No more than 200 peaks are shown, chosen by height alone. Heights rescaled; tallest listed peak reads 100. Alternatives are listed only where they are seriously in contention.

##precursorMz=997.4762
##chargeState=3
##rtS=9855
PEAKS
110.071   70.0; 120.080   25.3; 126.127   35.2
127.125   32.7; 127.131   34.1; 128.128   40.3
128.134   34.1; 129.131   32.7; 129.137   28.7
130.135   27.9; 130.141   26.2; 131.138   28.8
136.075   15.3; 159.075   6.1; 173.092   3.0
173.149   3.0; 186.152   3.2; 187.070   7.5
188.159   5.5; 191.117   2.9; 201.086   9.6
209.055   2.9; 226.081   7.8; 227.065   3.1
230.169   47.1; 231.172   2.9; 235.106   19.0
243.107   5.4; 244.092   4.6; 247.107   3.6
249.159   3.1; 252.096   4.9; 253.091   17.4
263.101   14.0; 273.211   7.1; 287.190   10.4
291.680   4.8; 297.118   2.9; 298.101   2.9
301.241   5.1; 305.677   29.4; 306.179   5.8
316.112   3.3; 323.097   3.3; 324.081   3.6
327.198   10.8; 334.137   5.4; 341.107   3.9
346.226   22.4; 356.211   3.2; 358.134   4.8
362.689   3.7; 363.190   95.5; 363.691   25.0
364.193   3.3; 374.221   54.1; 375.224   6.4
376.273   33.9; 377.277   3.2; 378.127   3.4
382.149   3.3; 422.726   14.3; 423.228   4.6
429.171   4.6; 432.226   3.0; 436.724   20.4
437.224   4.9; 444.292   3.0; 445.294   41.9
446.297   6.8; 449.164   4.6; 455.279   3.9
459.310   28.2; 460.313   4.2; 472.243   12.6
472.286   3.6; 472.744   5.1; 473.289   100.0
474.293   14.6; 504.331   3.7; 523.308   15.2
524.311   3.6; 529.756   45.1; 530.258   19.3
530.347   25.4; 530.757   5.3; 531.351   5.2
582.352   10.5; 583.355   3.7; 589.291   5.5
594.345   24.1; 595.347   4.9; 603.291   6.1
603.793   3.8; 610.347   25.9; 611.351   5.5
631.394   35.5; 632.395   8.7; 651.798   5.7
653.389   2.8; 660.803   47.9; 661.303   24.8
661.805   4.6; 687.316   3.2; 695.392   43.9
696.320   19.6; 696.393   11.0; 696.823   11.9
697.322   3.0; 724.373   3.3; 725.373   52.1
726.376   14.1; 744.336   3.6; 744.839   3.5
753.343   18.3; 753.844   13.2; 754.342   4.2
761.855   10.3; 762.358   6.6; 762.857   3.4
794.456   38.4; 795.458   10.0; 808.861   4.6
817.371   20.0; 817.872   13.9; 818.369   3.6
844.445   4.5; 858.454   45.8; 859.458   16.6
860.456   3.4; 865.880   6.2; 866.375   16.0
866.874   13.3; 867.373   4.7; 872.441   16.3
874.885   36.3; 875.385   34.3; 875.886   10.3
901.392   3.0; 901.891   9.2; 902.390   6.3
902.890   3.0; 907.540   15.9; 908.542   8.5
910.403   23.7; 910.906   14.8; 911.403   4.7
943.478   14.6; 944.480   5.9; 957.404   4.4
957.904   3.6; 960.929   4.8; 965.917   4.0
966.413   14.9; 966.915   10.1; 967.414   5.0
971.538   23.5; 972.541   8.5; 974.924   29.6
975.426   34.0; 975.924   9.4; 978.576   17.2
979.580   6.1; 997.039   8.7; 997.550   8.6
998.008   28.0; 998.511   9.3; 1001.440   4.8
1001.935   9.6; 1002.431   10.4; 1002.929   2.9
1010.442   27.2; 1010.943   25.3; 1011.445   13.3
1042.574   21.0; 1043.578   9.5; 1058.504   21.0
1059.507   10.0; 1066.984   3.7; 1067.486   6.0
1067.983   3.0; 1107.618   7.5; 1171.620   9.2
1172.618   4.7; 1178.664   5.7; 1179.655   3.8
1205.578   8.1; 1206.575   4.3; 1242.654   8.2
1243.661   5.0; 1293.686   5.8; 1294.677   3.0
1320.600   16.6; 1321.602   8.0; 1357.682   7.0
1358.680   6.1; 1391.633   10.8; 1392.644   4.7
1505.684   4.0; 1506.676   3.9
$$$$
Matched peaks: [(376.273, "y1"), (523.308, "y2"), (594.345, "y3"), (695.392, "y4"), (858.454, "y5"), (971.538, "y6"), (1042.574, "y7"), (1171.620, "y8"), (1242.654, "y9"), (1357.682, "y10"), (287.190, "b1"), (374.221, "b2"), (473.289, "b3"), (610.347, "b4"), (305.677, "b4(2+)"), (725.373, "b5"), (363.190, "b5(2+)"), (872.441, "b6"), (436.724, "b6(2+)"), (943.478, "b7"), (472.243, "b7(2+)"), (1058.504, "b8"), (529.756, "b8(2+)"), (1205.578, "b9"), (603.291, "b9(2+)"), (1320.600, "b10"), (660.803, "b10(2+)"), (1391.633, "b11"), (696.320, "b11(2+)"), (1505.684, "b12"), (753.343, "b12(2+)"), (817.371, "b13(2+)"), (874.885, "b14(2+)"), (910.403, "b15(2+)"), (974.924, "b16(2+)"), (1010.442, "b17(2+)"), (1066.984, "b18(2+)"), (459.310, "y2-CH4SO"), (530.347, "y3-CH4SO"), (631.394, "y4-CH4SO"), (794.456, "y5-CH4SO"), (907.540, "y6-CH4SO"), (978.576, "y7-CH4SO"), (1107.618, "y8-CH4SO"), (1293.686, "y10-CH4SO"), (356.211, "b2-H2O"), (455.279, "b3-H2O"), (651.798, "b10-H2O(2+)"), (687.316, "b11-H2O(2+)"), (744.336, "b12-H2O(2+)"), (808.861, "b13-NH3(2+)"), (865.880, "b14-H2O(2+)"), (866.375, "b14-NH3(2+)"), (901.392, "b15-H2O(2+)"), (901.891, "b15-NH3(2+)"), (965.917, "b16-H2O(2+)"), (966.413, "b16-NH3(2+)"), (1001.440, "b17-H2O(2+)"), (1001.935, "b17-NH3(2+)"), (346.226, "a2"), (445.294, "a3"), (582.352, "a4"), (844.445, "a6"), (159.075, "AD-CO internal"), (173.092, "TA internal"), (187.070, "AD internal"), (201.086, "AE internal"), (235.106, "DF-CO internal"), (243.107, "NQ internal"), (244.092, "QD internal"), (253.091, "HD internal"), (263.101, "DF internal"), (298.101, "DAE-H2O internal"), (316.112, "DAE internal"), (334.137, "DFA internal"), (358.134, "NQD internal"), (378.127, "DFD internal"), (429.171, "DANQ internal"), (449.164, "DFAD internal"), (110.071, "imm(H)"), (120.080, "imm(F)"), (136.075, "imm(Y)"), (230.169, "intact tag"), (126.127, "reporter ion"), (127.125, "reporter ion"), (127.131, "reporter ion"), (128.128, "reporter ion"), (128.134, "reporter ion"), (129.131, "reporter ion"), (129.137, "reporter ion"), (130.135, "reporter ion"), (130.141, "reporter ion"), (131.138, "reporter ion"), (231.172, "intact tag+i"), (306.179, "b4(2+)+i"), (363.691, "b5(2+)+i"), (364.193, "b5(2+)+2i"), (375.224, "b2+i"), (377.277, "y1+i"), (437.224, "b6(2+)+i"), (446.297, "a3+i"), (460.313, "y2-CH4SO+i"), (472.744, "b7(2+)+i"), (474.293, "b3+i"), (524.311, "y2+i"), (530.258, "b8(2+)+i"), (530.757, "b8(2+)+2i"), (531.351, "y3-CH4SO+i"), (583.355, "a4+i"), (595.347, "y3+i"), (603.793, "b9(2+)+i"), (611.351, "b4+i"), (632.395, "y4-CH4SO+i"), (661.303, "b10(2+)+i"), (661.805, "b10(2+)+2i"), (696.393, "y4+i"), (696.823, "b11(2+)+i"), (697.322, "b11(2+)+2i"), (726.376, "b5+i"), (744.839, "b12-H2O(2+)+i"), (753.844, "b12(2+)+i"), (754.342, "b12(2+)+2i"), (795.458, "y5-CH4SO+i"), (817.872, "b13(2+)+i"), (818.369, "b13(2+)+2i"), (859.458, "y5+i"), (860.456, "y5+2i"), (866.874, "b14-NH3(2+)+i"), (867.373, "b14-NH3(2+)+2i"), (875.385, "b14(2+)+i"), (875.886, "b14(2+)+2i"), (902.390, "b15-NH3(2+)+i"), (902.890, "b15-NH3(2+)+2i"), (908.542, "y6-CH4SO+i"), (910.906, "b15(2+)+i"), (911.403, "b15(2+)+2i"), (944.480, "b7+i"), (966.915, "b16-NH3(2+)+i"), (967.414, "b16-NH3(2+)+2i"), (972.541, "y6+i"), (975.426, "b16(2+)+i"), (975.924, "b16(2+)+2i"), (979.580, "y7-CH4SO+i"), (1002.431, "b17-NH3(2+)+i"), (1002.929, "b17-NH3(2+)+2i"), (1010.943, "b17(2+)+i"), (1011.445, "b17(2+)+2i"), (1043.578, "y7+i"), (1059.507, "b8+i"), (1067.486, "b18(2+)+i"), (1067.983, "b18(2+)+2i"), (1172.618, "y8+i"), (1206.575, "b9+i"), (1243.661, "y9+i"), (1321.602, "b10+i"), (1358.680, "y10+i"), (1392.644, "b11+i"), (1506.676, "b12+i")]
Candidates, best first:
  [TMT6plex]-GSVHDFADFDANQDAEALYTAM[Oxidation]K[TMT6plex], very strong, 99%
Share of listed intensity explained: 92%
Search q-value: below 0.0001
Residues whose order the peaks leave open: none

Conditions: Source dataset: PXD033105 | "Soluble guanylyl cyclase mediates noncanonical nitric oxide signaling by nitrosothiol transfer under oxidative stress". Species listed for the study: Mus musculus and Rattus norvegicus. The proteins underwent trypsin digestion. The instrument used was Q Exactive HF.